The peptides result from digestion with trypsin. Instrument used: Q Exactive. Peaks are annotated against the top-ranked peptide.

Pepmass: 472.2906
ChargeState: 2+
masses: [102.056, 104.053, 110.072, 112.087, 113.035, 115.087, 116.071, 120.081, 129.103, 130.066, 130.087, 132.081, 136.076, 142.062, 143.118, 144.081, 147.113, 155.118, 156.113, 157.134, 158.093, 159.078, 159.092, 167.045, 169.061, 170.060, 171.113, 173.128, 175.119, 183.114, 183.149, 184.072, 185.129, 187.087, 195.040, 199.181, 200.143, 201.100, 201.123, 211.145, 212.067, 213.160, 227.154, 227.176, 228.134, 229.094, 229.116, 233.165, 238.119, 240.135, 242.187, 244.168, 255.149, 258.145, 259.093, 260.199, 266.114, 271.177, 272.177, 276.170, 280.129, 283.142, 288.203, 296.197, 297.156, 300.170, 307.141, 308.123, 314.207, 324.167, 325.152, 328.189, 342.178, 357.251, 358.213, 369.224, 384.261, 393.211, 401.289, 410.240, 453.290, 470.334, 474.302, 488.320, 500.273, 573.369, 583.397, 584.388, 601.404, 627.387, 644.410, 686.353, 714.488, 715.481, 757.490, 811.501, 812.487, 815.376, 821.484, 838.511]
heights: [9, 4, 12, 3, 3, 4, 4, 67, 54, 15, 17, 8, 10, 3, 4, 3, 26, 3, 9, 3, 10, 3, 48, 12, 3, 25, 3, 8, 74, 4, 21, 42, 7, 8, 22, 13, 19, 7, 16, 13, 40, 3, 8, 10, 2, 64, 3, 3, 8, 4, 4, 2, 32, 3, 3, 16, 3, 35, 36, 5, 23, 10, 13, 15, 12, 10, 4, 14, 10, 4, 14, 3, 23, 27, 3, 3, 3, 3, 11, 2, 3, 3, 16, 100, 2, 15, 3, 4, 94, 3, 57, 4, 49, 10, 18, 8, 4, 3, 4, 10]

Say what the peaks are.
* 175.12 = y1 +R
* 288.20 = y2 +L
* 474.30 = y4 +SV
* 573.37 = y5 +V
* 644.41 = y6 +A
* 757.49 = y7 +L
* 300.17 = b2 +WL
* 158.09 = y1-17
* 271.18 = y2-17
* 627.39 = y6-17
* 272.18 = a2
* 240.14 = int. AVS-18
* 258.15 = int. AVS
* 112.09 = Imm-R-17
* 159.09 = Imm-W

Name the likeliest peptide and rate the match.
WLAVSVLR [secure, 98%]
Apparently also in the isolation window: NNLLSIIR, 2+, precursor 471.79. Ions: b2 229.09, b3 342.18, y3 401.29, y4 488.32, y5 601.40, y6 714.49